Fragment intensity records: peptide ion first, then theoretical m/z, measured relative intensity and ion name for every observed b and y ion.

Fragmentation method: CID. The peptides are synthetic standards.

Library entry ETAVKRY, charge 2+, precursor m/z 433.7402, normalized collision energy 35
318.695; 50 y5^2
338.182; 33 y2
343.203; 100 b6^2
369.219; 100 y6^2
466.277; 67 y3
565.346; 33 y4
636.383; 50 y5

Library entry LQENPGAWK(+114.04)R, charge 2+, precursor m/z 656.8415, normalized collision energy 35
242.150; 21 b2
371.193; 9 b3
414.727; 13 y6^2
417.257; 14 y2
471.749; 2 y7^2
485.235; 21 b4
536.270; 8 y8^2
582.288; 3 b5
600.299; 10 y9^2
603.336; 25 y3
639.310; 42 b6
674.373; 7 y4
710.347; 6 b7
731.395; 11 y5
828.448; 100 y6
896.426; 5 b8
942.490; 32 y7
1071.533; 43 y8
1138.564; 7 b9

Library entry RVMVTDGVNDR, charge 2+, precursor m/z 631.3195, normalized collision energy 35
290.146; 1 y2
387.217; 5 b3
388.680; 1 y7^2
404.189; 1 y3
486.286; 5 b4
544.264; 2 b10^2
560.279; 100 y5
587.333; 5 b5
675.306; 3 y6
702.360; 99 b6
759.382; 5 b7
776.353; 4 y7
858.450; 8 b8
875.422; 4 y8
972.493; 4 b9
1006.462; 7 y9
1087.520; 29 b10
1105.531; 9 y10

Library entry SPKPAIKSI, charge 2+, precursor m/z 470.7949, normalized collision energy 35
185.092; 7 b2
219.134; 26 y2
313.187; 17 b3
314.705; 5 y6^2
347.229; 15 y3
361.732; 19 b7^2
378.753; 100 y7^2
405.248; 58 b8^2
410.240; 13 b4
427.279; 10 y8^2
460.313; 3 y4
481.277; 3 b5
531.350; 3 y5
594.361; 64 b6
628.403; 76 y6
722.456; 47 b7
756.498; 7 y7
809.488; 1 b8

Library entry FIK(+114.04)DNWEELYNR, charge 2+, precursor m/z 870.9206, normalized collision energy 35
289.162; 8 y2
452.225; 30 y3
503.298; 24 b3
565.309; 28 y4
618.325; 9 b4
619.775; 2 y9^2
694.352; 26 y5
732.367; 26 b5
740.844; 100 y10^2
797.386; 9 y11^2
823.394; 30 y6
918.447; 10 b6
1009.474; 17 y7
1047.489; 10 b7
1123.517; 27 y8
1176.532; 10 b8
1238.544; 55 y9
1289.616; 19 b9
1452.679; 10 b10
1480.682; 10 y10
1566.722; 3 b11

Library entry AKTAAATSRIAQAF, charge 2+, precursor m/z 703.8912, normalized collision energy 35
200.139; 2 b2
237.123; 1 y2
301.187; 2 b3
365.182; 5 y3
372.224; 2 b4
429.743; 2 b9^2
436.219; 3 y4
443.261; 5 b5
486.285; 1 b10^2
514.298; 6 b6
518.283; 1 y10^2
521.804; 5 b11^2
549.303; 2 y5
585.833; 53 b12^2
604.325; 3 y12^2
615.346; 5 b7
621.352; 100 b13^2
668.373; 4 y13^2
792.436; 8 y7
858.479; 9 b9
893.484; 20 y8
964.521; 21 y9
971.563; 19 b10
1035.558; 14 y10
1042.600; 24 b11
1106.595; 9 y11
1170.659; 1 b12
1207.643; 15 y12

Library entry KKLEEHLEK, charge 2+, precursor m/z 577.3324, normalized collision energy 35
257.197; 15 b2
276.155; 2 y2
328.174; 1 y5^2
370.281; 11 b3
383.216; 1 b6^2
389.239; 15 y3
439.758; 3 b7^2
449.237; 19 y7^2
499.324; 6 b4
504.280; 61 b8^2
513.285; 88 y8^2
526.298; 3 y4
628.366; 3 b5
655.341; 2 y5
765.425; 3 b6
784.384; 49 y6
878.509; 2 b7
897.468; 59 y7
1007.552; 21 b8
1025.563; 100 y8

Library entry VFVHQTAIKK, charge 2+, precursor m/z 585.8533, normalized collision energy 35
247.144; 45 b2
275.208; 20 y2
346.213; 8 b3
388.292; 8 y3
413.251; 61 y7^2
459.329; 11 y4
462.785; 100 y8^2
483.271; 25 b4
512.801; 6 b9^2
536.319; 60 y9^2
560.377; 27 y5
611.330; 15 b5
688.435; 57 y6
712.378; 9 b6
783.415; 23 b7
825.494; 83 y7
896.499; 91 b8
924.562; 39 y8
1024.594; 30 b9
1071.631; 1 y9

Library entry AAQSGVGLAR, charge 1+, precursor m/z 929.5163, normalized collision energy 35
271.140; 8 b3
358.172; 11 b4
359.240; 2 y3
415.194; 20 b5
416.262; 52 y4
514.262; 26 b6
515.330; 24 y5
571.283; 30 b7
572.352; 87 y6
659.383; 100 y7
684.367; 72 b8
755.405; 28 b9
787.442; 38 y8
858.479; 27 y9

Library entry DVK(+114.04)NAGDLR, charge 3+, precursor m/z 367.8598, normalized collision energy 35
175.119; 1 y1
215.103; 27 b2
229.124; 2 b3^2
230.629; 2 y4^2
266.148; 7 y5^2
286.145; 4 b4^2
288.203; 13 y2
321.664; 30 b5^2
323.169; 9 y6^2
350.175; 10 b6^2
403.230; 12 y3
407.688; 4 b7^2
444.238; 100 y7^2
457.241; 7 b3
460.251; 51 y4
464.230; 2 b8^2
493.773; 21 y8^2
531.289; 5 y5
571.283; 2 b4
642.321; 1 b5
645.331; 1 y6

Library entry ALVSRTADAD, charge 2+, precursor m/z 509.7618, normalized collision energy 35
185.128; 13 b2
205.082; 6 y2
264.169; 3 b5^2
284.197; 6 b3
320.109; 6 y3
350.211; 3 b7^2
368.167; 2 y7^2
371.229; 3 b4
391.146; 6 y4
407.725; 6 b8^2
417.701; 31 y8^2
443.243; 100 b9^2
474.243; 19 y9^2
492.194; 71 y5
527.330; 8 b5
628.378; 6 b6
648.295; 11 y6
699.415; 24 b7
735.327; 26 y7
814.442; 18 b8
834.395; 31 y8
885.479; 8 b9

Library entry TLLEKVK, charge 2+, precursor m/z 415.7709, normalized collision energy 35
147.113; 2 y1
215.139; 38 b2
246.181; 3 y2
308.705; 7 y5^2
328.223; 5 b3
365.247; 10 y6^2
374.276; 8 y3
457.266; 3 b4
503.319; 27 y4
585.361; 1 b5
616.403; 100 y5
684.429; 7 b6
729.487; 3 y6

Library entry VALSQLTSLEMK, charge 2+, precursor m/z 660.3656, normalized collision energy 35
278.153; 12 y2
284.197; 12 b3
371.229; 9 b4
407.196; 27 y3
475.255; 6 y8^2
499.287; 16 b5
518.771; 6 y9^2
520.280; 13 y4
575.313; 72 y10^2
607.312; 49 y5
610.831; 100 y11^2
612.372; 34 b6
708.360; 66 y6
713.419; 13 b7
800.451; 7 b8
821.444; 45 y7
913.535; 19 b9
949.502; 28 y8
1036.534; 48 y9
1042.578; 15 b10
1149.618; 22 y10
1173.618; 12 b11
1220.656; 3 y11

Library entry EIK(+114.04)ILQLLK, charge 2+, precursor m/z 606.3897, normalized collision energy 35
243.134; 6 b2
260.197; 18 y2
299.682; 1 b4^2
356.224; 5 b5^2
364.257; 4 y6^2
373.281; 28 y3
420.253; 1 b6^2
476.795; 3 b7^2
485.272; 100 b3
501.340; 29 y4
533.337; 3 b8^2
541.868; 10 y8^2
598.356; 15 b4
614.424; 47 y5
711.440; 7 b5
727.508; 51 y6
839.499; 5 b6
952.583; 7 b7
969.646; 9 y7
1065.667; 19 b8
1082.730; 3 y8